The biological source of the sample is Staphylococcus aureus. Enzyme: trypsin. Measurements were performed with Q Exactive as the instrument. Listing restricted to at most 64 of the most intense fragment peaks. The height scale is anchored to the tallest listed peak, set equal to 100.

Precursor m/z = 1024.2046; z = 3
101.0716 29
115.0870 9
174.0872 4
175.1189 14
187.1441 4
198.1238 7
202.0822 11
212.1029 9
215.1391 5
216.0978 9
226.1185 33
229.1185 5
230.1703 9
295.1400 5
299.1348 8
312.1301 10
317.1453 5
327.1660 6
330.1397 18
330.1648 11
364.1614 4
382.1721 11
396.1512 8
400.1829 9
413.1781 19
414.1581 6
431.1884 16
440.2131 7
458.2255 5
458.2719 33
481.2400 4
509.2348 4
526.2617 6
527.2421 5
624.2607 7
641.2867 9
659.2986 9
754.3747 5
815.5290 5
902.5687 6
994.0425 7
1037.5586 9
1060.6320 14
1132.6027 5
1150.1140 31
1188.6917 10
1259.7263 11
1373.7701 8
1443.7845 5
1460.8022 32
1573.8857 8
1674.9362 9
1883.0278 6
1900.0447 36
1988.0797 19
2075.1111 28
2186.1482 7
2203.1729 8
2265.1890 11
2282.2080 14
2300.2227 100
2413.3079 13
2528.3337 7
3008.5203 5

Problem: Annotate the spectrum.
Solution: 101.07 = Imm-Q, 174.09 = a2, 175.12 = y1, 187.14 = internal-TL-CO, 198.12 = internal-PQ-CO, 202.08 = b2, 215.14 = internal-TL, 216.10 = internal-SQ, 226.12 = internal-PQ, 229.12 = internal-LD, 230.17 = cleaved tag, 299.13 = internal-SQT-H2O, 312.13 = b3-H2O, 317.15 = internal-SQT, 327.17 = internal-PQT, 330.14 = b3, 330.16 = internal-TLD, 400.18 = internal-PQSS, 413.18 = b4-H2O, 414.16 = b4-NH3, 431.19 = b4, 458.23 = internal-QTLD, 458.27 = y4, 526.26 = b5-H2O, 527.24 = b5-NH3, 641.29 = b6-H2O, 659.30 = b6, 754.37 = b7-H2O, 815.53 = y5, 902.57 = y6, 994.04 = y17++, 1037.56 = y18++, 1060.63 = y8, 1150.11 = y20++, 1188.69 = y9, 1259.73 = y10, 1373.77 = y11, 1443.78 = y12-NH3, 1460.80 = y12, 1573.89 = y13, 1674.94 = y14, 1883.03 = y16-NH3, 1900.04 = y16, 2282.21 = y20-NH3

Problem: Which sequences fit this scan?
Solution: NSQTLDLPQSSPQTISNAQGTSK(+229.16)PSVR
Confidence: 99%

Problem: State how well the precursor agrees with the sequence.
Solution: Referenced to the computed m/z of 1024.2037, the error is +0.8 ppm.

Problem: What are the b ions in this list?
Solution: b2, b3, b4 and b6.

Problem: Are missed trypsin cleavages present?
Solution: Zero.

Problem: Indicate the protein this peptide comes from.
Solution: Clumping factor B (clfB, Q99R07), residues 165 to 191.